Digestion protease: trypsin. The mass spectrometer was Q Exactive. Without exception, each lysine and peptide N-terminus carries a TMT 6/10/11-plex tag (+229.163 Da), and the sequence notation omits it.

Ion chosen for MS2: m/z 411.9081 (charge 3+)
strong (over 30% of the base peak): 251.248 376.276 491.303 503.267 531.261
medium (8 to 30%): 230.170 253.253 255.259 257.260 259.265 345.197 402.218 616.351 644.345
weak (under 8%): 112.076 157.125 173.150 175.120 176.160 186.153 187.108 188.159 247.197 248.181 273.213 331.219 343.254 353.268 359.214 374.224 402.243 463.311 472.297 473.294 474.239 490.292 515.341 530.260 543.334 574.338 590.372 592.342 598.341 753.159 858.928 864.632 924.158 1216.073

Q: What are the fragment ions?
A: 230.170 intact tag, 345.197 b(1), 374.224 a(2), 376.276 y(1), 402.218 b(2), 473.294 y(2)-H2O, 491.303 y(2), 503.267 a(3), 531.261 b(3), 590.372 y(3), 616.351 a(4), 644.345 b(4)

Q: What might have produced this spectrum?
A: {"DGELVDK": "almost certain, 99%"}

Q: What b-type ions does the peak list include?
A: b1, b2, b3 and b4.